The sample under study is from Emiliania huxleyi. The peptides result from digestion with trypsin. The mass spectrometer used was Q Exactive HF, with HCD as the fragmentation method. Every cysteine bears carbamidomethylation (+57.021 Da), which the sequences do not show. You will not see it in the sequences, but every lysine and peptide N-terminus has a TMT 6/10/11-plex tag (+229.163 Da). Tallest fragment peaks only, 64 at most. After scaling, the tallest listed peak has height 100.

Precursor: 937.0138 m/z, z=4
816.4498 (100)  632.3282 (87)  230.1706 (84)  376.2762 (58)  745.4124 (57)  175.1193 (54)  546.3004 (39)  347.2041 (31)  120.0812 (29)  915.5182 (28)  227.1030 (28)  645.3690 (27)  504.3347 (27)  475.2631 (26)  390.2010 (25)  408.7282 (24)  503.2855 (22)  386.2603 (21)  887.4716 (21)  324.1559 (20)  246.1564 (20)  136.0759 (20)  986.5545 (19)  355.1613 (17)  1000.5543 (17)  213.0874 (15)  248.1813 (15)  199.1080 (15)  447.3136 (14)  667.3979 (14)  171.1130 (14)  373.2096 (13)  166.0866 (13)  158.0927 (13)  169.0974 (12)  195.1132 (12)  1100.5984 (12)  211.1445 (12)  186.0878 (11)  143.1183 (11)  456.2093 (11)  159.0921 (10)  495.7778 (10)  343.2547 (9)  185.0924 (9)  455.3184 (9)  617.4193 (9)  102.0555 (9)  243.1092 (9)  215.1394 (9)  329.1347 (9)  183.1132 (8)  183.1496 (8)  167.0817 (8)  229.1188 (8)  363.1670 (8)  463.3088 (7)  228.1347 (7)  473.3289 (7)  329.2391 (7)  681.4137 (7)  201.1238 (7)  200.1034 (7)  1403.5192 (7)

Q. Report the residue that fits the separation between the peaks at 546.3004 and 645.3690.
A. Spacing 99.0686 -> valine (V), residue mass 99.0684.

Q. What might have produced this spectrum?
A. {"CIELAVANPPEPKPDWGAVEILNQVAQTAR": "confident"}

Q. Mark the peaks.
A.
816.4498 b5
632.3282 b3
230.1706 whole tag
745.4124 b4
175.1193 y1
546.3004 y5
347.2041 y3
915.5182 b6
227.1030 int. PE
645.3690 y6
475.2631 y4
390.2010 b1
503.2855 b2
887.4716 y8
324.1559 int. PPE
246.1564 y2
986.5545 b7
1000.5543 y9
213.0874 int. PD
199.1080 int. PE-CO
667.3979 int. PKPD
171.1130 int. AV
158.0927 y1-NH3
195.1132 int. PP
1100.5984 b8
186.0878 int. AN
143.1183 int. AV-CO
159.0921 W immonium
185.0924 int. PD-CO
455.3184 int. PK
102.0555 E immonium
243.1092 int. NQ
229.1188 int. VE
228.1347 int. LN
681.4137 int. PEPK
201.1238 int. VE-CO
200.1034 int. AQ